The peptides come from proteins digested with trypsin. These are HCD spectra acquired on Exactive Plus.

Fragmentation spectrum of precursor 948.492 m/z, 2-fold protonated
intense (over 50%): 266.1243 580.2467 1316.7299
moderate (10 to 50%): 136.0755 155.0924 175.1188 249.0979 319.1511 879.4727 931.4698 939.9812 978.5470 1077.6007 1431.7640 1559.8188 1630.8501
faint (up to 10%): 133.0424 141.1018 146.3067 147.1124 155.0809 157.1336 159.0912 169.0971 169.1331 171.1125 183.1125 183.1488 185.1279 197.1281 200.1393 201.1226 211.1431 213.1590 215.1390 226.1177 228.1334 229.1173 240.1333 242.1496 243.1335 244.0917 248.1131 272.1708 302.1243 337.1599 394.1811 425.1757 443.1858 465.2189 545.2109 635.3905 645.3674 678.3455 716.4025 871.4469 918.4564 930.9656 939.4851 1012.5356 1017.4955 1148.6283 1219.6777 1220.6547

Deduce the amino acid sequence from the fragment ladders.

For precursor m/z 948.492 and charge 2+: neutral mass 1894.969 Da.

y series read C-terminus first; origin at water plus a proton (19.018):
y1 175.1188: +156.1010 = R
y(n) 645.3674: +470.2486 = a stretch of undetermined residues
y(n) 716.4025: +71.0351 = A
y(n) 879.4727: +163.0702 = Y
y(n) 978.5470: +99.0743 = V
y(n) 1077.6007: +99.0537 = V
y(n) 1148.6283: +71.0276 = A
y(n) 1219.6777: +71.0494 = A
y(n) 1316.7299: +97.0522 = P
y(n) 1431.7640: +115.0341 = D
y(n) 1559.8188: +128.0548 = a mass that would fit Q, or A + G
y(n) 1630.8501: +71.0313 = A
Taking the last y ion from MH+ leaves 265.13 = a mass that would fit H + Q

Reading the b ions from the N-terminus, with a proton (1.007) as the start:
b2 266.1243: +265.1170 = a mass that would fit H + Q
b3 337.1599: +71.0356 = A
b4 394.1811: +57.0212 = G
b5 465.2189: +71.0378 = A
b6 580.2467: +115.0278 = D
b(n) 1017.4955: +437.2488 = a stretch of undetermined residues

That gives [265.1170 Da]AGADPAAVVYA[470.2486 Da]R; these steps do not settle the rest.

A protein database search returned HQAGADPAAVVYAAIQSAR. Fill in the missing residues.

The gap of 265.1170 is HQ, calculated 265.117.
The gap of 470.2486 is AIQSA, calculated 470.249.
The whole peptide comes to 1894.965 Da, against 1894.969 measured.

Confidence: near certain, 99%
Annotation:
| m/z | ion |
|---|---|
| 136.08 | Y immonium |
| 141.10 | internal PA-CO |
| 157.13 | internal AI-CO |
| 169.10 | internal PA |
| 171.11 | internal AV |
| 175.12 | y1 |
| 185.13 | internal AI |
| 240.13 | internal PAA |
| 242.15 | internal IQ |
| 244.09 | internal GAD |
| 248.11 | b2-H2O |
| 249.10 | b2-NH3 |
| 266.12 | b2 |
| 319.15 | b3-H2O |
| 337.16 | b3 |
| 394.18 | b4 |
| 465.22 | b5 |
| 580.25 | b6 |
| 645.37 | y6 |
| 716.40 | y7 |
| 871.45 | y18-NH3(2+) |
| 879.47 | y8 |
| 939.49 | precursor-H2O(2+) |
| 939.98 | precursor-NH3(2+) |
| 978.55 | y9 |
| 1017.50 | b11 |
| 1077.60 | y10 |
| 1148.63 | y11 |
| 1219.68 | y12 |
| 1316.73 | y13 |
| 1431.76 | y14 |
| 1559.82 | y16 |
| 1630.85 | y17 |